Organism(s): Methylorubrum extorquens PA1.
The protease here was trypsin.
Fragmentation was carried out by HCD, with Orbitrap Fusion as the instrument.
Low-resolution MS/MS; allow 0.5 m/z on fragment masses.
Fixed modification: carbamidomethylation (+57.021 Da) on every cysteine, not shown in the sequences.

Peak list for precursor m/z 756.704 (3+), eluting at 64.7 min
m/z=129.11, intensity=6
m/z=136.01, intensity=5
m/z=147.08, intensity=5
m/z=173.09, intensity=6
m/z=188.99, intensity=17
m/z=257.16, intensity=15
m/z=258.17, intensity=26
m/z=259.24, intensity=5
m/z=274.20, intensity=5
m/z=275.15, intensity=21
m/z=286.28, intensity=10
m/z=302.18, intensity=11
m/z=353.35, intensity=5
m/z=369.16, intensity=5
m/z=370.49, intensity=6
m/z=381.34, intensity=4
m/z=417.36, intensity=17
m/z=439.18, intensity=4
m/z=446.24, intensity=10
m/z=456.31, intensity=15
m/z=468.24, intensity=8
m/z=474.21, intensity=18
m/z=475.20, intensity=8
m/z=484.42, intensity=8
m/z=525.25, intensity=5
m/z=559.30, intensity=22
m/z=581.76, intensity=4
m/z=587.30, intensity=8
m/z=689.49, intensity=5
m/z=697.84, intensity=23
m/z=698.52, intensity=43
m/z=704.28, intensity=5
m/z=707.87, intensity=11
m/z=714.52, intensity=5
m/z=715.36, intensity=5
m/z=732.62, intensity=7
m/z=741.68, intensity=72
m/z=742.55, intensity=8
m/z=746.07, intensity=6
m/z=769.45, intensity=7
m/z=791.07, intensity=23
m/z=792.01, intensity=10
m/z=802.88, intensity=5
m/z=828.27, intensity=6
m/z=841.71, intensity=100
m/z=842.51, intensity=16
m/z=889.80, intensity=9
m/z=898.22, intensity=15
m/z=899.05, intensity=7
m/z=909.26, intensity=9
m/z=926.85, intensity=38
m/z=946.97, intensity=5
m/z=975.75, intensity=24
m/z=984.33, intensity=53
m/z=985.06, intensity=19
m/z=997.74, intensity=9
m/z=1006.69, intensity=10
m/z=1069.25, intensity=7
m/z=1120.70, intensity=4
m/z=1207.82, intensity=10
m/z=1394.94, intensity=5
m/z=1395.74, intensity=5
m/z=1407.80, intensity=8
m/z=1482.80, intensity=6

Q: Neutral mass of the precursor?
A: In daltons, 2267.090, from (m/z − 1.00728) × 3.

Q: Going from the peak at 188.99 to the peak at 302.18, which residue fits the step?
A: The spacing comes out at 113.19. That corresponds to leucine or isoleucine (L/I), residue mass 113.08.

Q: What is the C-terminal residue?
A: Lysine, written K.

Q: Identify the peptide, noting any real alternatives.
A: MGIDGITVSPGYAYERAPDQK [0.99]

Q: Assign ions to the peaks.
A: 147.08 (y(1)), 275.15 (y(2)), 714.52 (y(6)), 1006.69 (y(8)), 1394.94 (y(12)), 697.84 (y(12)(2+)), 741.68 (y(13)(2+)), 791.07 (y(14)(2+)), 841.71 (y(15)(2+)), 898.22 (y(16)(2+)), 926.85 (y(17)(2+)), 984.33 (y(18)(2+)), 1069.25 (y(20)(2+)), 188.99 (b(2)), 302.18 (b(3)), 417.36 (b(4)), 474.21 (b(5)), 587.30 (b(6)), 997.74 (b(19)(2+)), 129.11 (y(1)-18), 257.16 (y(2)-18), 258.17 (y(2)-17), 456.31 (b(5)-18), 1407.80 (b(14)-18), 704.28 (b(14)-18(2+)), 274.20 (a(3)), 446.24 (a(5)), 559.30 (a(6)), 136.01 (imm Y), 475.20 (b(5) M+1), 1395.74 (y(12) M+1)

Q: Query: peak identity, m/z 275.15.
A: At m/z 275.15: y(2), corresponding to the last 2 residues (QK), charge 1+.

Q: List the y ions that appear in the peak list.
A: y1, y2, y6, y8, y12, y13, y14, y15, y16, y17, y18 and y20.

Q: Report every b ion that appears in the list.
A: b2, b3, b4, b5, b6 and b19.